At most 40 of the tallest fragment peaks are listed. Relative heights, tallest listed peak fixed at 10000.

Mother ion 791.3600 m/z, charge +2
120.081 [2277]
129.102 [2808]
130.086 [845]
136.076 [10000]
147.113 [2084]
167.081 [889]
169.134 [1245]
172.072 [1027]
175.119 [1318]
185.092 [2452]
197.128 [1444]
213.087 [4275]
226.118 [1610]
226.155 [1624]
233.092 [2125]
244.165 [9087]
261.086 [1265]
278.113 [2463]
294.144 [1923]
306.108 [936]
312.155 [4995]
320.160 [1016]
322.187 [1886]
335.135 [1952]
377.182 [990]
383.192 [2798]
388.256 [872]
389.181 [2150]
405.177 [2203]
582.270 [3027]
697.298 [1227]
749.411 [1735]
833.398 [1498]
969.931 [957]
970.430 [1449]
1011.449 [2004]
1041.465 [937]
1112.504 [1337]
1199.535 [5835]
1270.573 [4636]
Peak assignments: no assignments
Suggested sequence: no peptide assigned

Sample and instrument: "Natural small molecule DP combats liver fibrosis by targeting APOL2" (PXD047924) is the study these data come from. Organism: Homo sapiens. Conditions of this sample: strain: LX-2; material: hepatic stellate cells (live-cell labeling); comparison: 10 µM DP-PT probe versus no-probe control. Enzyme: trypsin. The mass spectrometer used was Q Exactive, with HCD as the fragmentation method.